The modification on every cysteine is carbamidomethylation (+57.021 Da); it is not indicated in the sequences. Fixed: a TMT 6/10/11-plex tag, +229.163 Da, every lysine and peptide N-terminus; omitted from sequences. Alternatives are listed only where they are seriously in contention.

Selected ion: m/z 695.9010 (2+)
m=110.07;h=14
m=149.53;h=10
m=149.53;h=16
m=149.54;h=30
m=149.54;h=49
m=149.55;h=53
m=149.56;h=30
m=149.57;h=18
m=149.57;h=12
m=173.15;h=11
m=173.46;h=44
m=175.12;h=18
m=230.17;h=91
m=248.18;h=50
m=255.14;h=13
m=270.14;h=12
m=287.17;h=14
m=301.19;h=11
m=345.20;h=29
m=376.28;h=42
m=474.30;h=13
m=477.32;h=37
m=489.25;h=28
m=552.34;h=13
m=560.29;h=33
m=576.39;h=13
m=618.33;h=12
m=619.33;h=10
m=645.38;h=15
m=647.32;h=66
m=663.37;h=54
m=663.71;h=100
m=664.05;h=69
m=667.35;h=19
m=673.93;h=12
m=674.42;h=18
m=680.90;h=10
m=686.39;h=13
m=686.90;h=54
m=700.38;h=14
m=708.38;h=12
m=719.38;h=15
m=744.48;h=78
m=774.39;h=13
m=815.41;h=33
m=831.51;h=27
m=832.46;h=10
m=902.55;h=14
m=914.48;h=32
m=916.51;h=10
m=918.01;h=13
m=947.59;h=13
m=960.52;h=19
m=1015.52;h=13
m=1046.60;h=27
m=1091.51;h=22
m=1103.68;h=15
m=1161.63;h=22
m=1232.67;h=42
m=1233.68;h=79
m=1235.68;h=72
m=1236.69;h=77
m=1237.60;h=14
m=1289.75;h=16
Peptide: DGSASPAVTK
How sure: very strong
Mods: only the fixed ones; Chemical formula: C54[13C]8H105N13[15N]2O20; Monoisotopic mass: 1389.7869 Da; Precursor error: +0.4 ppm; Bonds covered: 7 of 9; Protein match: Intermembrane lipid transfer protein VPS13A (VPS13A, Q96RL7); Residues: 1344-1353; Neutral mass: 1389.787 Da
Ion assignments: 230.17 = cleaved tag; 345.20 = b1; 376.28 = y1; 477.32 = y2; 489.25 = b3; 560.29 = b4; 576.39 = y3; 619.33 = a5; 647.32 = b5; 686.90 = precursor-H2O++; 744.48 = y5; 815.41 = b7; 831.51 = y6; 902.55 = y7; 914.48 = b8; 1015.52 = b9; 1046.60 = y9

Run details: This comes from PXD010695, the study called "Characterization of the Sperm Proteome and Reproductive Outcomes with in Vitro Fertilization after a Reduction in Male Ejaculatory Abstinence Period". In terms of species, the sample is from Homo sapiens. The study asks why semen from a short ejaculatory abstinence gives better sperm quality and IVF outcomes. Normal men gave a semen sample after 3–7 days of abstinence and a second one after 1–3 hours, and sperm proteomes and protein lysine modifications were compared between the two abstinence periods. Conditions of this sample: material: sperm from semen; clinical group: normal. The protein sample was treated with trypsin for digestion. The peptide ions were fragmented by HCD; the mass spectrometer was Orbitrap Fusion.